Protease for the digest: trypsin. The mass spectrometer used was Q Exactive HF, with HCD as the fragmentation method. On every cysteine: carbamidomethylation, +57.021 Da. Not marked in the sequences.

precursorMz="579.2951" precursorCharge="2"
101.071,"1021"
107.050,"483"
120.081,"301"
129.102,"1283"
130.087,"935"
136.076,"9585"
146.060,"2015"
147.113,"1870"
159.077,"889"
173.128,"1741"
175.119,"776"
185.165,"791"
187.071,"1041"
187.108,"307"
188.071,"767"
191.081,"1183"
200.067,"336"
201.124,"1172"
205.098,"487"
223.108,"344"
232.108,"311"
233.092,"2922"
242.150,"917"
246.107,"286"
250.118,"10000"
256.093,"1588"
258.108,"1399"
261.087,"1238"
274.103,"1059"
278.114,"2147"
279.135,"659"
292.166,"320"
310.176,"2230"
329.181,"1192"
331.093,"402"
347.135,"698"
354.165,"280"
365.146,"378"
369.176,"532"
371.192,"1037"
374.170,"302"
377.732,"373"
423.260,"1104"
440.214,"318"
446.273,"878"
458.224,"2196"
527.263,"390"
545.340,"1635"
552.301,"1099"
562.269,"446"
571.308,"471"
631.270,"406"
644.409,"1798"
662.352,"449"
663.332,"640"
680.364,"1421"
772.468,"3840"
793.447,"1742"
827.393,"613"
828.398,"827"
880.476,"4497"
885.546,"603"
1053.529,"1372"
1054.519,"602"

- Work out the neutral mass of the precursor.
  Taking the proton mass 1.00728 off the m/z and then multiplying by 2 gives 1156.576 Da.

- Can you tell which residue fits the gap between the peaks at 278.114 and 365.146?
  Spacing 87.032 -> serine (S), residue mass 87.032.

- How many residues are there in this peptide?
  Number of residues: 9.

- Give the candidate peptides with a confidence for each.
  NYSLQEIYK (confidence 0.99)

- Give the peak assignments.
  {"250.118": "a2", "136.076": "immonium Y", "880.476": "y7", "310.176": "y2", "458.224": "int(SLQE)", "278.114": "b2", "147.113": "y1", "793.447": "y6", "173.128": "int(SL-CO)", "680.364": "y5", "258.108": "int(QE)", "129.102": "y1-H2O", "261.087": "b2-NH3", "329.181": "int(SLQ)", "201.124": "int(SL)", "423.260": "y3", "552.301": "y4", "371.192": "int(LQE)", "101.071": "immonium Q", "130.087": "y1-NH3", "242.150": "int(LQ)", "347.135": "b3-H2O", "663.332": "y5-NH3", "662.352": "y5-H2O", "365.146": "b3", "292.166": "y2-H2O"}

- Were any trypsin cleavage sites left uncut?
  None present.

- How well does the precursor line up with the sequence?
  Compared with the calculated m/z (579.2955), the error amounts to -0.7 ppm.